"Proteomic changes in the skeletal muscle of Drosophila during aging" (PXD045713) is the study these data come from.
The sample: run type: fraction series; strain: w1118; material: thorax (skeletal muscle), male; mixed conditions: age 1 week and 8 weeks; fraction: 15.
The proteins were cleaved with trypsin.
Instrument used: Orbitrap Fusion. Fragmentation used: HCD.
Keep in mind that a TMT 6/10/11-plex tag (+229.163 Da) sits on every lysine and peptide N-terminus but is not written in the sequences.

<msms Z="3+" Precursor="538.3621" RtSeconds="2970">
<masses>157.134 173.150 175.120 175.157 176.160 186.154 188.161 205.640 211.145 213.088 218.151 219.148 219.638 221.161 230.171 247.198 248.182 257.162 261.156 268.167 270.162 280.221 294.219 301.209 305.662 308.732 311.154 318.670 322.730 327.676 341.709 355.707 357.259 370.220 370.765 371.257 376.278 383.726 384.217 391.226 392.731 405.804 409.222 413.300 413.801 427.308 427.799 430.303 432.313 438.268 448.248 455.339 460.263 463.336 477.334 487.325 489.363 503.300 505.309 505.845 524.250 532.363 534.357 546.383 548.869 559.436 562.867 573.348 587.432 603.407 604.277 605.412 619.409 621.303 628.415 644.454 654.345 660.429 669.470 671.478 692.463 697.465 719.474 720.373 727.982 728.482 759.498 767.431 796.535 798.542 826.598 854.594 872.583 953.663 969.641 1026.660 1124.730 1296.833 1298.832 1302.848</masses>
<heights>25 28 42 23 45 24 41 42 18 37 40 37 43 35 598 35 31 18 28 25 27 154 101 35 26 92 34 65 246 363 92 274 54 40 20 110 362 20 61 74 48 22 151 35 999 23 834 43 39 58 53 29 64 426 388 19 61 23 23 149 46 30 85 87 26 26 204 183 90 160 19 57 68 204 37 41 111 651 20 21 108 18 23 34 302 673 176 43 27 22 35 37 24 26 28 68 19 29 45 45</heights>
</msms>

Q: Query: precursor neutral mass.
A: Computed: 1612.064 Da. Method: (m/z − 1.00728) × 3.

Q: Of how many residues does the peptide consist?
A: Its length is 10 residues.

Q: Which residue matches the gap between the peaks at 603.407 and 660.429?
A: The separation is 57.022, consistent with glycine (G) at residue mass 57.021.

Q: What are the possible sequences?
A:
- KGPLVGGGIK, 99%

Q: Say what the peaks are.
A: 230.17: tag ion, 268.17: int. GPL, 294.22: b1 2+, 322.73: b2 2+, 371.26: b3 2+, 376.28: y1, 427.80: b4 2+, 477.33: b5 2+, 489.36: y2, 505.85: b6 2+, 532.36: precursor-H2O 3+, 534.36: b7 2+, 546.38: y3, 559.44: a1, 562.87: b8 2+, 587.43: b1, 603.41: y4, 619.41: b9 2+, 644.45: b2, 660.43: y5, 759.50: y6, 826.60: a4, 854.59: b4, 872.58: y7, 953.66: b5, 969.64: y8, 1026.66: y9, 1124.73: b8

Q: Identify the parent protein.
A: Translation machinery-associated protein 7 homolog (CG13364, Q9XZS3), residues 50 to 59; the same sequence is also encoded elsewhere (other genes: 1).

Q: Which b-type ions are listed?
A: b1, b2, b3, b4, b5, b6, b7, b8 and b9.